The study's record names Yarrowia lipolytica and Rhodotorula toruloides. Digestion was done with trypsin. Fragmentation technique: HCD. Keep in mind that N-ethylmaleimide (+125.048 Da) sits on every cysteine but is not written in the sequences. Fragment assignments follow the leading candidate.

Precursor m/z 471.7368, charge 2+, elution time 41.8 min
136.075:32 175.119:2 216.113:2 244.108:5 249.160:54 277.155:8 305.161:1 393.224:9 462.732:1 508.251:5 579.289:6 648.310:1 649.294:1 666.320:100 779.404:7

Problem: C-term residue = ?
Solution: That is arginine (R).

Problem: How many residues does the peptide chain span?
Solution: 8 amino acid residues.

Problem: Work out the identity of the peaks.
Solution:
175.12,y(1)
393.22,y(3)
508.25,y(4)
579.29,y(5)
666.32,y(6)
779.40,y(7)
277.16,b(2)
305.16,y(2)-17
648.31,y(6)-18
649.29,y(6)-17
249.16,a(2)
462.73,precursor-18^2
136.08,imm(Y)

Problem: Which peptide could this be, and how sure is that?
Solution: YISADAFR
Conf.: 0.99

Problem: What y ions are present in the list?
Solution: y1, y3, y4, y5, y6 and y7.

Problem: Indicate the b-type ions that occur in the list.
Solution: b2.

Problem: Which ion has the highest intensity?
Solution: The ion y(6) accounts for m/z 666.320: the last 6 residues (SADAFR), charge 1+.